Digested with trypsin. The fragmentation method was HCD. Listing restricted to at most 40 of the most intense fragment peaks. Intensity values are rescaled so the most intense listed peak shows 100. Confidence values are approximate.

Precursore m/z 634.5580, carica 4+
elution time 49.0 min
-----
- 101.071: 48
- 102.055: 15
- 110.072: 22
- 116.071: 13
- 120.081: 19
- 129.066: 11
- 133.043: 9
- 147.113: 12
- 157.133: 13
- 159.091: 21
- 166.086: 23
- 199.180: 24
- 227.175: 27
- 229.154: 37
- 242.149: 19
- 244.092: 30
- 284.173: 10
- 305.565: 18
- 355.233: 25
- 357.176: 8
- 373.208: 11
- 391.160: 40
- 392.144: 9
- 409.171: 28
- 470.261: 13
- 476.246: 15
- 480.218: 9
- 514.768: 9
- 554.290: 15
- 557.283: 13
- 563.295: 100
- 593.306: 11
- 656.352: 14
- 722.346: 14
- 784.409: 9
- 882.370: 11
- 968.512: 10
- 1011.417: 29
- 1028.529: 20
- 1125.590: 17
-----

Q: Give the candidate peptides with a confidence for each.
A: GADVHLEC[+57.0215]ELQGTPPFQVSWHK (prob. 99%)

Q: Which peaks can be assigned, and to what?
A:
147.113	y1
284.173	y2
557.283	y4
656.352	y5
784.409	y6
1028.529	y8
514.768	y8^2+
1125.590	y9
563.295	y9^2+
129.066	b2
244.092	b3
480.218	b5
593.306	b6
722.346	b7
882.370	b8
1011.417	b9
554.290	y9-18^2+
101.071	a2
242.149	internal-LQ
102.055	imm(E)
110.072	imm(H)
120.081	imm(F)
133.043	imm(C(cam))
159.091	imm(W)